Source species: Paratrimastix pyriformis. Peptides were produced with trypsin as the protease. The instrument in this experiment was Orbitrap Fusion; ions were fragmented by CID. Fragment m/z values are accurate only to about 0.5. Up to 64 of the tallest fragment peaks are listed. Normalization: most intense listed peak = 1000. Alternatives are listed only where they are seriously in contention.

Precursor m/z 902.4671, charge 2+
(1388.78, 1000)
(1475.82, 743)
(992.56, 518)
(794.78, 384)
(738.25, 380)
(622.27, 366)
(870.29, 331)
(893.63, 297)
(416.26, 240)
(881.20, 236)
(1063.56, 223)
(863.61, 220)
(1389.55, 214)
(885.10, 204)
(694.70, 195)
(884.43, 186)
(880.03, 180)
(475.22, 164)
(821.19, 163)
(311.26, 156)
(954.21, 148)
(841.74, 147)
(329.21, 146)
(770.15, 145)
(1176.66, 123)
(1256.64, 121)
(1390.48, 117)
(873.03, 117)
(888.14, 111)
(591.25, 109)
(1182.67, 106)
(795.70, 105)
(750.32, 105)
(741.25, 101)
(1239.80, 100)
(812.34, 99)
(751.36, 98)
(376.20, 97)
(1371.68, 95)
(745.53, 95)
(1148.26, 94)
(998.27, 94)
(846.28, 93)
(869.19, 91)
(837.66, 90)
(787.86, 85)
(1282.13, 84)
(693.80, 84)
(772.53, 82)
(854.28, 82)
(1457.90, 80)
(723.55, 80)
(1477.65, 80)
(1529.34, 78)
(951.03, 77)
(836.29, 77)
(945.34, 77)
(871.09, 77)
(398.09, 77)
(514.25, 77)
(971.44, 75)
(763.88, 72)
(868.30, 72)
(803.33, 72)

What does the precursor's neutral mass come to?
1802.920 Da. Working: subtract the proton mass 1.00728 from the m/z, then multiply by 2.

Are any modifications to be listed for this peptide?
No, none.

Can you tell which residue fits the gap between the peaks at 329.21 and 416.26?
Peak-to-peak difference 87.05; matches serine (S), residue mass 87.03.

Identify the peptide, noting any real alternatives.
NTISPDLAEQIFQATR
Assignment confidence: 0.99
Next best: -

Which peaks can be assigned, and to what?
- b3-H2O+, 311.26
- b3+, 329.21
- b4+, 416.26
- y4+, 475.22
- y5+, 622.27
- b7-H2O+, 723.55
- y13++, 738.25
- y14++, 794.78
- b8+, 812.34
- y7+, 863.61
- p-H2O++, 893.63
- y8+, 992.56
- y9+, 1063.56
- y10+, 1176.66
- b11+, 1182.67
- y12-NH3+, 1371.68
- y12+, 1388.78
- y13+, 1475.82

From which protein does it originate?
Polymerase nucleotidyl transferase domain-containing protein (PAPYR_3392, A0ABQ8UMG3), residues 152 to 167.

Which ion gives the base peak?
The annotation at m/z 1388.78 is y12+, which stands for the last 12 residues (PDLAEQIFQATR), charge 1+.